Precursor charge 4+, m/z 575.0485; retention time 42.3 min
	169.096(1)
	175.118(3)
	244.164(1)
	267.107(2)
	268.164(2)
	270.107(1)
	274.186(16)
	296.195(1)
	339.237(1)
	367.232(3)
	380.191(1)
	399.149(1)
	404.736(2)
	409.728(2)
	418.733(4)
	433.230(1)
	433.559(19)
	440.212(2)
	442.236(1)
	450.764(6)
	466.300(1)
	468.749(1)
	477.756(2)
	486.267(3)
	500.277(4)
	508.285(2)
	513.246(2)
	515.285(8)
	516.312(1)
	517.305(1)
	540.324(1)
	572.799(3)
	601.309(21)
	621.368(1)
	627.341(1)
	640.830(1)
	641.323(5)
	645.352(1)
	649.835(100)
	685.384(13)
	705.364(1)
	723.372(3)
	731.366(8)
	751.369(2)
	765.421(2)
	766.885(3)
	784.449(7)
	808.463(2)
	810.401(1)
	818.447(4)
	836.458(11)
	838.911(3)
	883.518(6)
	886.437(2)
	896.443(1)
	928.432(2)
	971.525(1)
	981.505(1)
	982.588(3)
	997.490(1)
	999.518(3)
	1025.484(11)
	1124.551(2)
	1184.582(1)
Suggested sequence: IKHEIGSAYPGDEVREIEVR (confident)
Elemental formula: C100H161N29O33
Theoretical neutral mass: 2296.1812 Da
Bonds covered: 14 of 19
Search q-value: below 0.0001
Measured neutral mass: 2296.165 Da
Fragment assignments:
ion	m/z
y1	175.118
internal-HE	267.107
internal-PGD	270.107
y2	274.186
internal-HEI	380.191
internal-PGDE	399.149
b8-H2O²⁺	409.728
b8²⁺	418.733
y11³⁺	433.559
y7²⁺	450.764
b4	508.285
y8²⁺	515.285
y4	516.312
y9²⁺	572.799
y10²⁺	601.309
b5	621.368
y5-H2O	627.341
y11-H2O²⁺	640.830
y11-NH3²⁺	641.323
y5	645.352
y11²⁺	649.835
y12²⁺	731.366
b7	765.421
y13²⁺	766.885
a8	808.463
y14²⁺	810.401
b8-H2O	818.447
b8	836.458
y15²⁺	838.911
a9	971.525
b9-H2O	981.505
b9	999.518
y10-NH3	1184.582

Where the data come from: Enzyme: trypsin. How were the spectra acquired? On Orbitrap Fusion Lumos, using HCD.